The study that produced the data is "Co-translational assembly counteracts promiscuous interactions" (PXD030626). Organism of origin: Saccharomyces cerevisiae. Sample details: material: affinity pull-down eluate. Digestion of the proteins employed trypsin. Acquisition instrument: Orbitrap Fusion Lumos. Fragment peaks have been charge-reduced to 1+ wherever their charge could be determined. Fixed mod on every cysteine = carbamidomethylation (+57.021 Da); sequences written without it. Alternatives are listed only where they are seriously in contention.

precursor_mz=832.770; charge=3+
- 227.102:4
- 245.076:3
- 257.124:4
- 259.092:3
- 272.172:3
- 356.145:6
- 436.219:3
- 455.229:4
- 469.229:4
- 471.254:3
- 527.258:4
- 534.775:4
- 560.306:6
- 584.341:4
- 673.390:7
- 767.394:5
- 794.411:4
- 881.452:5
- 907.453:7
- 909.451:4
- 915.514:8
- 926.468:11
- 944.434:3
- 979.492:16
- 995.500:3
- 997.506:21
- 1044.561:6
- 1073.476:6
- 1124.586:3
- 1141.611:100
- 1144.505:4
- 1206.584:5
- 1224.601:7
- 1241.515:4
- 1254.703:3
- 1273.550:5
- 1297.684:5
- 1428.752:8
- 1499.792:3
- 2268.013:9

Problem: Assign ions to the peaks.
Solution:
ion	m/z
y5	560.31
y6	673.39
y8	915.51
y9	1044.56
y10	1141.61
y11	1254.70
y13	1428.75
y14	1499.79
b2	257.12
b4	471.25
b5	584.34
b8	926.47
b9	997.51
y10-NH3	1124.59
b7-H2O	794.41
b8-NH3	909.45
b9-H2O	979.49
b12-H2O	1224.60
internal PE	227.10
internal EE	259.09
internal PEE	356.15
internal LPEE	469.23

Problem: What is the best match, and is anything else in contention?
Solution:
- QQTILNNNAASSLPEELLNALDK, 99%

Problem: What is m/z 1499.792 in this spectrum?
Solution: The ion y14 accounts for m/z 1499.792: the last 14 residues (ASSLPEELLNALDK), charge 1+.

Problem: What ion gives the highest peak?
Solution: The peak at m/z 1141.611 comes from y10, that is, the last 10 residues (PEELLNALDK), charge 1+.

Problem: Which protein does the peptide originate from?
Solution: Casein kinase I homolog HRR25 (HRR25, P29295), residues 366 to 388.

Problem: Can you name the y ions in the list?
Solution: y5, y6, y8, y9, y10, y11, y13 and y14.